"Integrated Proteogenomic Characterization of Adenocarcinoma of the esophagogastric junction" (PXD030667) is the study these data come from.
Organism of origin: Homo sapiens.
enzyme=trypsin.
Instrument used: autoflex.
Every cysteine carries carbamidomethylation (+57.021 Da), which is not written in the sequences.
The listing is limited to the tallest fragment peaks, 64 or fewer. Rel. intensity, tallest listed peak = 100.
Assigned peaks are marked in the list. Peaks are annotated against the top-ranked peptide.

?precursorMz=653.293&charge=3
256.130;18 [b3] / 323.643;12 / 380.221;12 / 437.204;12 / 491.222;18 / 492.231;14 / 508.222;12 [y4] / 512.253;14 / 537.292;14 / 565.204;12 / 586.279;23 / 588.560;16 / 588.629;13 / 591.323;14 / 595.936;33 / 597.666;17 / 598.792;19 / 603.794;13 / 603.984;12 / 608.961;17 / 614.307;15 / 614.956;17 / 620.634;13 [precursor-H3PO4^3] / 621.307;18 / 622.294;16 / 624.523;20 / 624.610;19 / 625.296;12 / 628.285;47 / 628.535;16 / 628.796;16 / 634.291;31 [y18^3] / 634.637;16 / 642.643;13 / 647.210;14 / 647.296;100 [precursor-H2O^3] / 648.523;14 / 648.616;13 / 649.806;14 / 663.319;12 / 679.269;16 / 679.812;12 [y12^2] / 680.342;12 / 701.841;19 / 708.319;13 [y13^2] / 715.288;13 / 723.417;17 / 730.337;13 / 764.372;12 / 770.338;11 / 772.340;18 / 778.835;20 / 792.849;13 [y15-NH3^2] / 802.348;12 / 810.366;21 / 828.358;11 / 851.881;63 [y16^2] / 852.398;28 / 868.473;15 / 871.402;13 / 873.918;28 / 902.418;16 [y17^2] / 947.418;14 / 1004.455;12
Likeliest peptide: GPTTGEGALDLSDVHS[Phospho]PPK
How sure: probable, 90%
Other contenders: none
Elemental formula: C80H129N22O33P; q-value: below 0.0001; Neutral mass: 1956.857 Da; Order taken from the database: T4-E6, A8-H15, S16-K19